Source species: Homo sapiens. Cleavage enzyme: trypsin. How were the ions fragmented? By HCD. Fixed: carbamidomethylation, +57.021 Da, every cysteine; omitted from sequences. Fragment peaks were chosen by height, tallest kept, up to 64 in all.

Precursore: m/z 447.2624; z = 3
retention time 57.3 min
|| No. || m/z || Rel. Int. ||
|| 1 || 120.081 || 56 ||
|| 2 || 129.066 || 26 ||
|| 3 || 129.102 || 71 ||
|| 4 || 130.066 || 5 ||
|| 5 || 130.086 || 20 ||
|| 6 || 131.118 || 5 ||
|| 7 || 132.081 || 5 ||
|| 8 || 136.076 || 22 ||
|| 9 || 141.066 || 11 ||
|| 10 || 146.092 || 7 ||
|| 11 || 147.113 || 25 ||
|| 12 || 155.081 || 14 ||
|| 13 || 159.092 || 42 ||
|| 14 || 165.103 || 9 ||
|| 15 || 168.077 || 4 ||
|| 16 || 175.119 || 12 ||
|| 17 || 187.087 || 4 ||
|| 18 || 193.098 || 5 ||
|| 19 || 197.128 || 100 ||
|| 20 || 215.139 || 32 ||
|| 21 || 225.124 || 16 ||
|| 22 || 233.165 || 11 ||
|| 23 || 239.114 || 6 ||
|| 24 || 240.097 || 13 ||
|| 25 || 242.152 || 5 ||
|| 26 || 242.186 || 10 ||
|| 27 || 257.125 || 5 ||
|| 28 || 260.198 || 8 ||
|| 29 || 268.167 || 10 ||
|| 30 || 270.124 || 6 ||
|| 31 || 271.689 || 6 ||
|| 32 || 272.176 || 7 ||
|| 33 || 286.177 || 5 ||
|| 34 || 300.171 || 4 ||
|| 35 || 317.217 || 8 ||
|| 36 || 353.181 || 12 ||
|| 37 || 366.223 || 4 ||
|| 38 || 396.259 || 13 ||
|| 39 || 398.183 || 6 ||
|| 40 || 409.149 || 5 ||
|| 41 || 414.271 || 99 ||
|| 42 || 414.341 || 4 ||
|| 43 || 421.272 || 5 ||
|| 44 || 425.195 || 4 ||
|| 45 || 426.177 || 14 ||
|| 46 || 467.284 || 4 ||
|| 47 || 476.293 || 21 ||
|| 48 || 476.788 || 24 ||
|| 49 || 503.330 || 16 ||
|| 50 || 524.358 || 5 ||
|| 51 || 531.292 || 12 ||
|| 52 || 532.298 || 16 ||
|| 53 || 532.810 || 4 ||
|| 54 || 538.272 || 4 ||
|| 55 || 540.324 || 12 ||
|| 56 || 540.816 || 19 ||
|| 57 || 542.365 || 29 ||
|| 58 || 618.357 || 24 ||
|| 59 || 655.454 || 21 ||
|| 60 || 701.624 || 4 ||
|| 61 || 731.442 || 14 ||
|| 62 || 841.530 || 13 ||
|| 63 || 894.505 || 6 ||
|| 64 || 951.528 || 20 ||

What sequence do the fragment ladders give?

Precursor neutral mass is 1338.765 Da (m/z 447.2624, charge state 3+).

y ladder (C-terminus first), start = water + proton (19.018):
y1 147.113: +128.095 = K
y2 260.198: +113.085 = L/I
y3 317.217: +57.019 = G
y4 414.271: +97.054 = P
y5 542.365: +128.094 = K
y6 655.454: +113.089 = L/I
y7 841.530: +186.076 = W
The gap from the last y ion to the whole peptide (MH+) is 498.24, which corresponds to unidentified residues

The steps fix (498.24 Da)WLKPGLK, where a mass stands for residues that they leave open. I and L are not distinguished.

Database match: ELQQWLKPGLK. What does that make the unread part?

498.24 Da is ELQQ, whose residues add up to 498.244.
Its calculated mass is 1338.766 Da, and the precursor gives 1338.765.

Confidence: 99%
Ion assignments: 147.11 is y1, 260.20 is y2, 317.22 is y3, 414.27 is y4, 542.37 is y5, 271.69 is y5^2, 655.45 is y6, 841.53 is y7, 421.27 is y7^2, 129.10 is y1-H2O, 130.09 is y1-NH3, 242.19 is y2-H2O, 396.26 is y4-H2O, 476.79 is y8-NH3^2, 540.82 is y9-NH3^2, 225.12 is b2-H2O, 353.18 is b3-H2O, 215.14 is a2, 268.17 is int PGL, 159.09 is W immonium